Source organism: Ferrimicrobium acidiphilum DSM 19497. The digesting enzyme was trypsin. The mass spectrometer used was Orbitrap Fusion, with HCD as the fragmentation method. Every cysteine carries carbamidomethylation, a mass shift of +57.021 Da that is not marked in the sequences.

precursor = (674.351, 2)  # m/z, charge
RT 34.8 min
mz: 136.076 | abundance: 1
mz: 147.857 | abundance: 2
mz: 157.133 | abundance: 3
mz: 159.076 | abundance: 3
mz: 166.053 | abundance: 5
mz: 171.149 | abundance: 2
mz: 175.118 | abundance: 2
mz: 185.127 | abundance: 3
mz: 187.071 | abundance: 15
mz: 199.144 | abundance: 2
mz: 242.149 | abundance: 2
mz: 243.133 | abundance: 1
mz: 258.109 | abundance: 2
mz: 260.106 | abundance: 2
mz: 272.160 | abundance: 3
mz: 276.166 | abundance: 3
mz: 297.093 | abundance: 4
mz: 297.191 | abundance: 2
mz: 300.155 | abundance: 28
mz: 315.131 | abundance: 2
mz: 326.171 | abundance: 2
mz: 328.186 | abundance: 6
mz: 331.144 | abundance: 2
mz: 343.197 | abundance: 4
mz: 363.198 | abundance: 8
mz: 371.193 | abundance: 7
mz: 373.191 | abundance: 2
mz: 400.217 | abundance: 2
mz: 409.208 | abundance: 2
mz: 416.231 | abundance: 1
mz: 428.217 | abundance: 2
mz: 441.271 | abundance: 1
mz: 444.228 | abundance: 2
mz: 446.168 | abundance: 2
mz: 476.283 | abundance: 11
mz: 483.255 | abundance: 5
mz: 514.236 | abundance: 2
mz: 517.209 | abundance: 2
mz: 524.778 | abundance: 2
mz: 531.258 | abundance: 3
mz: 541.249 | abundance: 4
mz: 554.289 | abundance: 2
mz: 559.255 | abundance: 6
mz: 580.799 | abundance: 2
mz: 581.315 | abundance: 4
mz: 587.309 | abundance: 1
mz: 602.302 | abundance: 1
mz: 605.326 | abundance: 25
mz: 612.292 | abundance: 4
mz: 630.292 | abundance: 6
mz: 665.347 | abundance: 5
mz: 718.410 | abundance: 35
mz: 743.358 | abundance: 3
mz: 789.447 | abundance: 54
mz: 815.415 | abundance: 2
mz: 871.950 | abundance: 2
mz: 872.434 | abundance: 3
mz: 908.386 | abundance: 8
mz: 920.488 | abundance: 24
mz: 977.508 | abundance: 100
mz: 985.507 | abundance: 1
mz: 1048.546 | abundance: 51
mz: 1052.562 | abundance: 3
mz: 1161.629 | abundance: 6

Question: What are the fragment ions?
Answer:
- 175.118: y(1)
- 276.166: y(2)
- 363.198: y(3)
- 476.283: y(4)
- 605.326: y(5)
- 718.410: y(6)
- 789.447: y(7)
- 920.488: y(8)
- 977.508: y(9)
- 1048.546: y(10)
- 524.778: y(10)²⁺
- 1161.629: y(11)
- 581.315: y(11)²⁺
- 187.071: b(2)
- 300.155: b(3)
- 371.193: b(4)
- 428.217: b(5)
- 559.255: b(6)
- 630.292: b(7)
- 985.507: b(10)
- 541.249: b(6)-H2O
- 159.076: a(2)
- 272.160: a(3)
- 343.197: a(4)
- 400.217: a(5)
- 531.258: a(6)
- 665.347: p-H2O²⁺
- 157.133: int(LA-CO)
- 185.127: int(LA)
- 242.149: int(LAG)
- 243.133: int(EL)
- 260.106: int(AGM)
- 331.144: int(AGMA)
- 373.191: int(LAGM)

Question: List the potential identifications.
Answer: GELAGMAIELSTR
Conf.: secure, 99%
Also possible: n/a

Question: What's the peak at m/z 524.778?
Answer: At m/z 524.778: y(10)²⁺, corresponding to the last 10 residues (AGMAIELSTR), charge 2+.

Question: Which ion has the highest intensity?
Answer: The peak at m/z 977.508 comes from y(9), that is, the last 9 residues (GMAIELSTR), charge 1+.

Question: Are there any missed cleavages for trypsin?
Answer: None were missed.